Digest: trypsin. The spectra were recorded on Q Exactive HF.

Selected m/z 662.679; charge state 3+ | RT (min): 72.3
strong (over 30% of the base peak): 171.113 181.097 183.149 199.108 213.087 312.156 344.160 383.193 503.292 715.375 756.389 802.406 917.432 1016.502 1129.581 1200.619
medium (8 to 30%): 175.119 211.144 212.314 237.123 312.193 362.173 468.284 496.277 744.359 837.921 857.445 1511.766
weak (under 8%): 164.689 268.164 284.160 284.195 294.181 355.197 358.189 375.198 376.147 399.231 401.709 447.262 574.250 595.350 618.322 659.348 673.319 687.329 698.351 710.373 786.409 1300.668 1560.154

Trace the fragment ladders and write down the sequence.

With a charge of 3+, the precursor at m/z 662.679 amounts to 1985.015 Da as a neutral molecule.

y series (read from the C-terminus; start 19.018, water plus a proton):
y1 175.119: +156.101 = R
y3 375.198: +200.079 = tentatively A + E, order unknown
y4 503.292: +128.094 = K
y5 618.322: +115.030 = D
y6 715.375: +97.053 = P
y7 802.406: +87.031 = S
y8 917.432: +115.026 = D
y9 1016.502: +99.070 = V
y10 1129.581: +113.079 = L/I
y11 1200.619: +71.038 = A
y 1511.766: +311.147 = a gap (residues unknown)
MH+ - last y ion: 474.26 = a gap (residues unknown)

b fragments, read from the N-terminus, starting with one proton (1.007):
b2 211.144: +210.137 = tentatively L/I + P, order unknown
b3 312.193: +101.049 = T
b 687.329: +375.136 = a gap (residues unknown)
b 786.409: +99.080 = V
b 857.445: +71.036 = A

From b 312.193, y 1511.766 and the neutral mass: 163.07 = Y
From b 687.329, y 1511.766 and the neutral mass: 212.07 = tentatively D + P, order unknown

These singly charged ions give only part of the sequence: [210.137]TY[212.07]VALVDSPDK[200.079]R. Mass does not tell L from I, so L stands for either.

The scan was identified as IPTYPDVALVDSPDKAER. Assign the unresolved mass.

- IP: calculated 210.137, observed 210.137
- PD: calculated 212.080, observed 212.07
- AE: calculated 200.080, observed 200.079
Its calculated mass is 1985.011 Da, and the precursor gives 1985.015.

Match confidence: 99%
Peak annotations:
m/z 917.43: y8
m/z 802.41: y7
m/z 1016.50: y9
m/z 181.10: int PT-18
m/z 756.39: y14^2
m/z 199.11: int PT
m/z 213.09: int PD
m/z 1129.58: y10
m/z 312.16: int PDV
m/z 715.38: y6
m/z 1200.62: y11
m/z 383.19: int PDVA
m/z 503.29: y4
m/z 171.11: int VA
m/z 344.16: int PTY-18
m/z 183.15: a2
m/z 857.45: b8
m/z 175.12: y1
m/z 496.28: int PDVAL
m/z 211.14: b2
m/z 837.92: y15^2
m/z 1511.77: y14
m/z 362.17: int PTY
m/z 312.19: b3
m/z 574.25: int PTYPD
m/z 618.32: y5
m/z 375.20: y3
m/z 401.71: y7^2
m/z 673.32: int PTYPDV
m/z 687.33: b6
m/z 786.41: b7
m/z 358.19: y6^2
m/z 698.35: y6-17
m/z 284.20: a3
m/z 294.18: b3-18